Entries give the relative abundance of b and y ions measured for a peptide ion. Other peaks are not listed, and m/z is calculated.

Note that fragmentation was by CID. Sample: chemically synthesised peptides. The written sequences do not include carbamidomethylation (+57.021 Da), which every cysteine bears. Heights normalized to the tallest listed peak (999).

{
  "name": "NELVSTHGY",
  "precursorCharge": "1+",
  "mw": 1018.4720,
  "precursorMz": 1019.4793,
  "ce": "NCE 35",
  "mz_values": [357.1768, 376.1616, 456.2453, 477.2092, 543.2773, 564.2413, 644.3250, 663.3097, 776.3937, 781.3839, 838.4053, 905.4363],
  "intensity_values": [230, 709, 190, 290, 30, 999, 50, 440, 659, 909, 909, 90],
  "annotation": ["b3", "y3", "b4", "y4", "b5", "y5", "b6", "y6", "y7", "b7", "b8", "y8"]
}

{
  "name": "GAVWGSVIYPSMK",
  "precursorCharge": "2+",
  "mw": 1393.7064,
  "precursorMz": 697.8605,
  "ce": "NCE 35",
  "mz_values": [228.1343, 365.1853, 369.6964, 414.2136, 462.2381, 462.7466, 471.2350, 491.2573, 558.2671, 584.2970, 625.3014, 633.8312, 657.3355, 669.3497, 738.3855, 770.4196, 837.4539, 924.4859, 933.4828, 981.5074, 1030.5356, 1117.5676, 1167.5867, 1248.6082, 1266.6552],
  "intensity_values": [30, 40, 50, 140, 969, 100, 110, 20, 250, 490, 999, 220, 370, 829, 809, 619, 160, 240, 769, 549, 40, 20, 230, 80, 20],
  "annotation": ["b3", "y3", "y6(2+)", "b4", "y4", "y8(2+)", "b5", "y9(2+)", "b6", "y10(2+)", "y5", "y11(2+)", "b7", "y12(2+)", "y6", "b8", "y7", "y8", "b9", "y9", "b10", "b11", "y10", "b12", "y11"]
}

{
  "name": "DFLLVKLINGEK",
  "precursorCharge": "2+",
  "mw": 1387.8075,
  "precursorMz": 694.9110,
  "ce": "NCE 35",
  "mz_values": [263.1026, 276.1554, 333.1768, 358.7207, 376.1867, 401.2451, 415.2627, 447.2198, 450.7793, 471.8048, 489.2708, 507.3213, 557.3370, 560.3038, 563.8633, 588.3392, 621.8583, 637.3976, 673.3879, 716.4341, 801.4828, 829.5182, 900.5513, 942.6023, 1013.6354, 1056.6451, 1113.6666, 1126.7194, 1242.7092],
  "intensity_values": [500, 30, 220, 40, 849, 40, 20, 200, 60, 20, 490, 290, 10, 539, 509, 290, 30, 929, 669, 40, 999, 230, 889, 240, 440, 40, 10, 80, 30],
  "annotation": ["b2", "y2", "y3", "b6(2+)", "b3", "y7(2+)", "b7(2+)", "y4", "y8(2+)", "b8(2+)", "b4", "y9(2+)", "b10(2+)", "y5", "y10(2+)", "b5", "b11(2+)", "y11(2+)", "y6", "b6", "y7", "b7", "y8", "b8", "y9", "b9", "b10", "y10", "b11"]
}

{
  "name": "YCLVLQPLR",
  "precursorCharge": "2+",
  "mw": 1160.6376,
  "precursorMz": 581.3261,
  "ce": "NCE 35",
  "mz_values": [175.1190, 324.1013, 385.2558, 437.1853, 499.7944, 513.3143, 536.2537, 626.3984, 649.3378, 725.4669, 777.3964, 838.5509, 987.5332, 998.5815],
  "intensity_values": [20, 440, 619, 380, 90, 490, 390, 869, 240, 629, 320, 999, 70, 10],
  "annotation": ["y1", "b2", "y3", "b3", "y8(2+)", "y4", "b4", "y5", "b5", "y6", "b6", "y7", "b8", "y8"]
}

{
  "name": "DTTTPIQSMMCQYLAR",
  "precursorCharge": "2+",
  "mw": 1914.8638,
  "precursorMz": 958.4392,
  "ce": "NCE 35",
  "mz_values": [359.2401, 419.1772, 522.3035, 629.3141, 644.2858, 650.3621, 700.8278, 749.3542, 757.3727, 799.8781, 810.3927, 844.4047, 850.4019, 900.9257, 941.4332, 975.4452, 1072.4736, 1106.4857, 1159.5057, 1266.5164, 1287.5642, 1394.5748, 1400.6483, 1497.7010, 1557.6382, 1598.7488, 1670.7223, 1741.7594],
  "intensity_values": [60, 30, 90, 40, 30, 70, 20, 999, 50, 330, 210, 60, 120, 20, 300, 20, 160, 60, 430, 30, 260, 40, 30, 669, 50, 20, 50, 50],
  "annotation": ["y3", "b4", "y4", "b6", "y10(2+)", "y5", "y11(2+)", "y12(2+)", "b7", "y13(2+)", "y6", "b8", "y14(2+)", "y15(2+)", "y7", "b9", "y8", "b10", "y9", "b11", "y10", "b12", "y11", "y12", "b13", "y13", "b14", "b15"]
}

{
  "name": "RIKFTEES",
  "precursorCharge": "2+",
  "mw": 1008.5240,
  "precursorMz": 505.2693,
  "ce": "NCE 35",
  "mz_values": [235.0925, 270.1924, 323.7054, 364.1351, 370.6767, 388.2267, 398.2874, 452.7480, 465.1827, 545.3558, 612.2512, 646.4035, 740.3461, 775.4461, 853.4302, 904.4887],
  "intensity_values": [60, 160, 50, 20, 240, 150, 270, 999, 70, 200, 60, 150, 80, 430, 20, 40],
  "annotation": ["y2", "b2", "b5(2+)", "y3", "y6(2+)", "b6(2+)", "b3", "b7(2+)", "y4", "b4", "y5", "b5", "y6", "b6", "y7", "b7"]
}

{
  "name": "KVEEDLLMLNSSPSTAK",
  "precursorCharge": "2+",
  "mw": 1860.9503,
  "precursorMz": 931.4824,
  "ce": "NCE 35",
  "mz_values": [319.1976, 357.2133, 406.2296, 452.7404, 479.7493, 486.2558, 503.2824, 536.2914, 574.8026, 590.3144, 601.2828, 636.8289, 677.3464, 680.3448, 688.8582, 714.3668, 728.8712, 753.3795, 772.3873, 791.3893, 817.9008, 822.9111, 827.4509, 858.4296, 867.4349, 904.4734, 958.4914, 1035.5139, 1071.5754, 1148.5980, 1185.6184, 1261.6820, 1272.6504, 1359.6825, 1376.7090, 1456.7352, 1505.7516, 1543.7672, 1634.7942, 1644.8149, 1715.8521, 1733.8625],
  "intensity_values": [16, 63, 32, 32, 16, 48, 333, 16, 16, 127, 238, 32, 238, 32, 32, 222, 48, 79, 32, 682, 63, 48, 555, 127, 365, 999, 380, 999, 507, 587, 174, 349, 174, 333, 238, 48, 159, 32, 190, 63, 79, 127],
  "annotation": ["y3", "b3", "y4", "y9(2+)", "b8(2+)", "b4", "y5", "b9(2+)", "y11(2+)", "y6", "b5", "b11(2+)", "y7", "b12(2+)", "y13(2+)", "b6", "b13(2+)", "y14(2+)", "b14(2+)", "y8", "y15(2+)", "b15(2+)", "b7", "b16(2+)", "y16(2+)", "y9", "b8", "y10", "b9", "y11", "b10", "y12", "b11", "b12", "y13", "b13", "y14", "b14", "y15", "b15", "b16", "y16"]
}

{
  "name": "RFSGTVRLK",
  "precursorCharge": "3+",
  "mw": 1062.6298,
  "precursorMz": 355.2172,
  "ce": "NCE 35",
  "mz_values": [147.1128, 258.1868, 260.1969, 275.1426, 304.1768, 308.7107, 337.2214, 391.2088, 402.7274, 416.2980, 448.2303, 454.2716, 459.2694, 515.3664, 549.2780, 616.4141],
  "intensity_values": [261, 217, 87, 43, 130, 217, 348, 174, 999, 391, 521, 87, 782, 521, 261, 43],
  "annotation": ["y1", "y4(2+)", "y2", "b5(2+)", "b2", "y5(2+)", "y6(2+)", "b3", "b7(2+)", "y3", "b4", "y8(2+)", "b8(2+)", "y4", "b5", "y5"]
}

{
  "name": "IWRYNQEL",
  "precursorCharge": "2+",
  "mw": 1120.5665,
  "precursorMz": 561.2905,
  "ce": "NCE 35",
  "mz_values": [261.1445, 300.1707, 367.1927, 389.2031, 431.2219, 456.2718, 495.7432, 503.2460, 504.7485, 619.3351, 666.3093, 733.3780, 822.4105, 861.4366, 990.4792, 1008.4897],
  "intensity_values": [30, 60, 20, 30, 60, 140, 999, 30, 50, 40, 60, 90, 150, 210, 90, 40],
  "annotation": ["y2", "b2", "b5(2+)", "y3", "b6(2+)", "b3", "b7(2+)", "y4", "y7(2+)", "b4", "y5", "b5", "y6", "b6", "b7", "y7"]
}

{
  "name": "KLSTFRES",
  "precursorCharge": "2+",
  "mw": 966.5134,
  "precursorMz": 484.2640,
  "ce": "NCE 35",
  "mz_values": [235.0925, 242.1863, 329.2183, 367.2214, 391.1936, 420.2165, 430.2660, 431.7427, 538.2620, 577.3344, 639.3097, 726.3417, 733.4355, 839.4258],
  "intensity_values": [20, 100, 20, 30, 30, 20, 20, 110, 70, 10, 150, 999, 10, 589],
  "annotation": ["y2", "b2", "b3", "b6(2+)", "y3", "y7(2+)", "b4", "b7(2+)", "y4", "b5", "y5", "y6", "b6", "y7"]
}

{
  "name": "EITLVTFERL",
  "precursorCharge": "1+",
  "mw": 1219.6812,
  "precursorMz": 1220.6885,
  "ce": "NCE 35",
  "mz_values": [417.2456, 457.2657, 556.3341, 564.3140, 657.3818, 665.3617, 764.4301, 804.4502, 877.5142, 933.4928, 978.5618, 1089.5939, 1091.6459],
  "intensity_values": [30, 20, 90, 50, 40, 70, 80, 30, 110, 50, 140, 999, 799],
  "annotation": ["y3", "b4", "b5", "y4", "b6", "y5", "y6", "b7", "y7", "b8", "y8", "b9", "y9"]
}

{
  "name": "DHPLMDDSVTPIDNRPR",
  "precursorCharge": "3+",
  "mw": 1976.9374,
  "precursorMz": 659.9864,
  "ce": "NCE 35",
  "mz_values": [253.0931, 272.1717, 434.2434, 542.3157, 577.8174, 635.3309, 692.8444, 758.3646, 814.9067, 824.3243, 863.4330, 931.9625],
  "intensity_values": [120, 40, 10, 40, 90, 50, 20, 60, 40, 20, 999, 10],
  "annotation": ["b2", "y2", "y7(2+)", "y4", "y10(2+)", "y11(2+)", "y12(2+)", "y13(2+)", "y14(2+)", "b7", "y15(2+)", "y16(2+)"]
}